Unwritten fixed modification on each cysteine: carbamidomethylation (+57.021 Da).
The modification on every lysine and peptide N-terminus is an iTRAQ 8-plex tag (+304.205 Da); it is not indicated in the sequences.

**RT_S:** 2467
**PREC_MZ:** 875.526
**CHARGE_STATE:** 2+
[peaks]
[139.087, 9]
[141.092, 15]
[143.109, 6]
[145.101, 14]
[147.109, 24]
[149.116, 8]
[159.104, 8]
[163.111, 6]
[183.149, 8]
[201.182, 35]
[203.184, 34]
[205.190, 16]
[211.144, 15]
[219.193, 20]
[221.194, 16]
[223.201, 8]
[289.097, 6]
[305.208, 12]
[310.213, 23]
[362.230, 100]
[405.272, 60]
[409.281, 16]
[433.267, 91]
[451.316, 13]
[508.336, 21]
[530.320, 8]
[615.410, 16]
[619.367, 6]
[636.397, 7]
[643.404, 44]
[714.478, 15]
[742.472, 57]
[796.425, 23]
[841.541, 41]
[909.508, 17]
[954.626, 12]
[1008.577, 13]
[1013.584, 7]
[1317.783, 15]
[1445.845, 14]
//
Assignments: 451.32 (y1 +K) | 508.34 (y2 +G) | 636.40 (y3 +Q) | 796.43 (y4 +C) | 909.51 (y5 +I) | 1008.58 (y6 +V) | 1317.78 (y9 +PLV) | 362.23 (b1 +G) | 433.27 (b2 +A) | 530.32 (b3 +P) | 643.40 (b4 +L) | 742.47 (b5 +V) | 841.54 (b6 +V) | 954.63 (b7 +I) | 619.37 (y3-NH3) | 405.27 (a2) | 615.41 (a4) | 714.48 (a5) | 183.15 (int(PL-CO)) | 211.14 (int(PL)) | 289.10 (int(CQ)) | 310.21 (int(PLV)) | 409.28 (int(PLVV)) | 305.21 (tag ion)
Assignment: GAPLVVICQGK [confident, 99%]
Mods: only the fixed ones; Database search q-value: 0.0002; Neutral mass: 1749.037 Da

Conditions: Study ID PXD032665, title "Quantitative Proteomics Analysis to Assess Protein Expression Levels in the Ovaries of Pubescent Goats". Origin (species): Capra hircus. Sample conditions: strain: Anhui white goat; material: ovary; itraq mix: prepubertal and pubertal ovaries. The digesting enzyme was trypsin. Recorded on Q Exactive HF.